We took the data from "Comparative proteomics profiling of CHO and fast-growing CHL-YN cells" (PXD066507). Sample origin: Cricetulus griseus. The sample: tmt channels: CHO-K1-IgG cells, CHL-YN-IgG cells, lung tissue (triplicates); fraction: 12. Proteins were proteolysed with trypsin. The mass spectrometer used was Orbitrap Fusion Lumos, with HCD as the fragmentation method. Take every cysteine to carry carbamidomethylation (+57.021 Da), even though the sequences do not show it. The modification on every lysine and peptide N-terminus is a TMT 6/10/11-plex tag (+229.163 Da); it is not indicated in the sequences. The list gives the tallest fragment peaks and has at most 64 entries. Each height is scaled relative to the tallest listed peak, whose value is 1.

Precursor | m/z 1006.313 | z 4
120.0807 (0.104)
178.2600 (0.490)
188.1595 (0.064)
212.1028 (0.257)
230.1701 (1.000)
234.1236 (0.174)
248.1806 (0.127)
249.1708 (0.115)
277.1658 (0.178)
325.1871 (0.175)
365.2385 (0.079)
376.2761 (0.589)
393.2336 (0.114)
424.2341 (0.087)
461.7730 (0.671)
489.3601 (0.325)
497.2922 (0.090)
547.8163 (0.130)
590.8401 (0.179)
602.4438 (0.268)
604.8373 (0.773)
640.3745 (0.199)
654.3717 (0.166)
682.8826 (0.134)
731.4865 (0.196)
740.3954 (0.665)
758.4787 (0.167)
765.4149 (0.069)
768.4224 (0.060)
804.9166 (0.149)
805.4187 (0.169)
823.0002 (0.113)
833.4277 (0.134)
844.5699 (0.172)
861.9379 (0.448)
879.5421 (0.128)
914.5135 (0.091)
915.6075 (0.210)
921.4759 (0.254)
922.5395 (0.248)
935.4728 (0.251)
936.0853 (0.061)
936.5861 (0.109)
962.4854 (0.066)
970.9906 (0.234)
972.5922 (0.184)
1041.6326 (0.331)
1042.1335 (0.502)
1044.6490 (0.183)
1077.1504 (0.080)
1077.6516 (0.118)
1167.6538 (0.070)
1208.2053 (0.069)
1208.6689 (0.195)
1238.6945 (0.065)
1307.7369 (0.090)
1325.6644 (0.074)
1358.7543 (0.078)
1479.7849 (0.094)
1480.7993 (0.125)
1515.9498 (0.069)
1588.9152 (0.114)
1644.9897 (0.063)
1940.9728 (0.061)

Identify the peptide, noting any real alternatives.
{"YGKDATNVGDEGGFAPNILENKEALELLK": "99%"}

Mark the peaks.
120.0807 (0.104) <immonium F>
178.2600 (0.490) <?>
188.1595 (0.064) <?>
212.1028 (0.257) <internal PN>
230.1701 (1.000) <whole tag>
234.1236 (0.174) <?>
248.1806 (0.127) <?>
249.1708 (0.115) <?>
277.1658 (0.178) <?>
325.1871 (0.175) <internal PNI>
365.2385 (0.079) <a1>
376.2761 (0.589) <y1>
393.2336 (0.114) <b1>
424.2341 (0.087) <?>
461.7730 (0.671) <b4++>
489.3601 (0.325) <y2>
497.2922 (0.090) <b5++>
547.8163 (0.130) <b6++>
590.8401 (0.179) <?>
602.4438 (0.268) <y3>
604.8373 (0.773) <b7++>
640.3745 (0.199) <?>
654.3717 (0.166) <b8++>
682.8826 (0.134) <b9++>
731.4865 (0.196) <y4>
740.3954 (0.665) <b10++>
758.4787 (0.167) <y9++>
765.4149 (0.069) <?>
768.4224 (0.060) <?>
804.9166 (0.149) <b11++>
805.4187 (0.169) <b11++ M+1>
823.0002 (0.113) <y10++>
833.4277 (0.134) <b12++>
844.5699 (0.172) <y5>
861.9379 (0.448) <b13++>
879.5421 (0.128) <y11++>
914.5135 (0.091) <?>
915.6075 (0.210) <y6>
921.4759 (0.254) <?>
922.5395 (0.248) <b4>
935.4728 (0.251) <b14++>
936.0853 (0.061) <y12++>
936.5861 (0.109) <y12++ M+1>
962.4854 (0.066) <b15-NH3++>
970.9906 (0.234) <b15++>
972.5922 (0.184) <?>
1041.6326 (0.331) <y14++>
1042.1335 (0.502) <y14++ M+1>
1044.6490 (0.183) <y7>
1077.1504 (0.080) <y15++>
1077.6516 (0.118) <y15++ M+1>
1167.6538 (0.070) <?>
1208.2053 (0.069) <?>
1208.6689 (0.195) <b7>
1238.6945 (0.065) <?>
1307.7369 (0.090) <b8>
1325.6644 (0.074) <?>
1358.7543 (0.078) <?>
1479.7849 (0.094) <b10>
1480.7993 (0.125) <b22-H2O++>
1515.9498 (0.069) <y9>
1588.9152 (0.114) <?>
1644.9897 (0.063) <y10>
1940.9728 (0.061) <b15>